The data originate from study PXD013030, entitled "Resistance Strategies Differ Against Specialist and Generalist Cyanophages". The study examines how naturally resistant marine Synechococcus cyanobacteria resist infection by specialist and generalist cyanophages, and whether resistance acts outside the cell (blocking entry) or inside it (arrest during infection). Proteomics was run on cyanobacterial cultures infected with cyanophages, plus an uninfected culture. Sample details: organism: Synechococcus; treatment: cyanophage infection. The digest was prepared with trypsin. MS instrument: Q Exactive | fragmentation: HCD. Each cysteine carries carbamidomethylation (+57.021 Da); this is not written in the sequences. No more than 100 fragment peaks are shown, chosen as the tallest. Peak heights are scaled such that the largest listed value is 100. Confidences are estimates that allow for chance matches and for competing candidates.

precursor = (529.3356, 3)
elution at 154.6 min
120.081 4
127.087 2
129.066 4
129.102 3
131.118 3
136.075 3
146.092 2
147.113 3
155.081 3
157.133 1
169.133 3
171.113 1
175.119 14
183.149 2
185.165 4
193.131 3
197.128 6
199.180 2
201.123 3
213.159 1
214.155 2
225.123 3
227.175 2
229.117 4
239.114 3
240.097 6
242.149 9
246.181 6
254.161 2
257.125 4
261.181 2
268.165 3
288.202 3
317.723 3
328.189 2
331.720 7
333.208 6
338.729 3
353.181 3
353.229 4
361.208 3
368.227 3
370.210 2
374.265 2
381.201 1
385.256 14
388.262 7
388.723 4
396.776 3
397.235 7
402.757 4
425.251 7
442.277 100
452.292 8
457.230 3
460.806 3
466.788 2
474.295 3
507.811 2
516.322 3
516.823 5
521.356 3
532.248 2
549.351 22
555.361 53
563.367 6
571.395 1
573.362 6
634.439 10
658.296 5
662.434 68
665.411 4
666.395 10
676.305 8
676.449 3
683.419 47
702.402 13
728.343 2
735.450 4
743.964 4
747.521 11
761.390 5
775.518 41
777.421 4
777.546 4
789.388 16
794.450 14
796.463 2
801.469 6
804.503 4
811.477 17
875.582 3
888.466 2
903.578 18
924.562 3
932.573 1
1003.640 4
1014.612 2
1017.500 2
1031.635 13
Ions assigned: 127.087 (internal GP-CO) | 155.081 (internal GP) | 169.133 (a2) | 171.113 (internal IG) | 175.119 (y1) | 185.165 (internal VL-CO) | 193.131 (y3^2+) | 197.128 (b2) | 199.180 (internal LL-CO) | 213.159 (internal VL) | 214.155 (internal LQ-CO) | 227.175 (internal LL) | 242.149 (internal LQ) | 254.161 (internal PR) | 257.125 (internal QQ) | 268.165 (internal IGP) | 288.202 (y2) | 331.720 (b6^2+) | 353.229 (b3) | 368.227 (y3-NH3) | 370.210 (internal LQQ) | 385.256 (y3) | 388.262 (b7^2+) | 425.251 (y4-NH3) | 442.277 (y4) | 452.292 (b8^2+) | 507.811 (b9-NH3^2+) | 516.322 (b9^2+) | 521.356 (a5) | 549.351 (b5) | 555.361 (y5) | 563.367 (internal PRPVL) | 634.439 (a6) | 662.434 (b6) | 666.395 (y6-NH3) | 676.449 (internal PRPVLL) | 683.419 (y6) | 735.450 (y13-NH3^2+) | 743.964 (y13^2+) | 747.521 (a7) | 775.518 (b7) | 794.450 (y7-NH3) | 811.477 (y7) | 875.582 (a8) | 903.578 (b8) | 924.562 (y8) | 1003.640 (a9) | 1014.612 (b9-NH3) | 1031.635 (b9)
Possible peptides:
1. VPRPVLLQQIGPLR [99%]
Calculated monoisotopic mass: 1584.9828 Da
Backbone bonds with an ion: 12 of 13
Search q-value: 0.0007
Neutral mass: 1584.985 Da